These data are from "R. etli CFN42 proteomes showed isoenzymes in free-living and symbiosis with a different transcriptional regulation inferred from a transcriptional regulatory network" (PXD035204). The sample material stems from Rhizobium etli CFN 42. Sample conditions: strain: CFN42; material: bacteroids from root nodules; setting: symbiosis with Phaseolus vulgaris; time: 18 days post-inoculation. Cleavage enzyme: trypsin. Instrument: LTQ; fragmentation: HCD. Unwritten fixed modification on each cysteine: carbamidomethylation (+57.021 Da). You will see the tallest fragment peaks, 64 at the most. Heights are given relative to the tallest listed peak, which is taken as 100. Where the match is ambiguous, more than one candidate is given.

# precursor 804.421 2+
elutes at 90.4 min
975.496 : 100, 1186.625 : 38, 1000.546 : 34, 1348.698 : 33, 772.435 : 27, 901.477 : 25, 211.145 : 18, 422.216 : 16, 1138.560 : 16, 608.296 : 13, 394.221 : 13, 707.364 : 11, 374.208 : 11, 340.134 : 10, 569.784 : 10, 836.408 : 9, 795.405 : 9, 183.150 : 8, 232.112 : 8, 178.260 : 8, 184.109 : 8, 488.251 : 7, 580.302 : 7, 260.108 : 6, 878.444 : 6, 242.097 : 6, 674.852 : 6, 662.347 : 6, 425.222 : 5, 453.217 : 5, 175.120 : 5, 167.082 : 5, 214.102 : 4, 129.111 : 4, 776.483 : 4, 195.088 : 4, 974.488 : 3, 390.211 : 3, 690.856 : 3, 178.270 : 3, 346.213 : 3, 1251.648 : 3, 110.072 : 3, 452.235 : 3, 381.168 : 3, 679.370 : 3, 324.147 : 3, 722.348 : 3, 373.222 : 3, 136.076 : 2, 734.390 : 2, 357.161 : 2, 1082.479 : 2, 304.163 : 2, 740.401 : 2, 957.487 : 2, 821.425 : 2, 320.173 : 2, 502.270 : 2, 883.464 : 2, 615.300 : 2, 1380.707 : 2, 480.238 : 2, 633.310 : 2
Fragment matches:
mz,ion
1186.625,y11
1000.546,y10
772.435,y8
901.477,y9
422.216,b5
608.296,b6
394.221,a5
707.364,b7
836.408,b8
580.302,a6
662.347,y12^2
175.120,y1
390.211,y4
690.856,y13^2
110.072,imm H
381.168,int(GHW)
679.370,a7
883.464,y9-18
1380.707,y13
480.238,int(VGHW)
Candidate: AGVGHWVEPATITGGR [confident, 99%]
Mods: none; Explained intensity: 39%; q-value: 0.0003; Source protein: N-acetylmuramoyl-L-alanine amidase (RHE_CH02860, Q2K6A8); Protein positions: 135-150; Protein's organism: Rhizobium etli; Precursor neutral mass: 1606.827 Da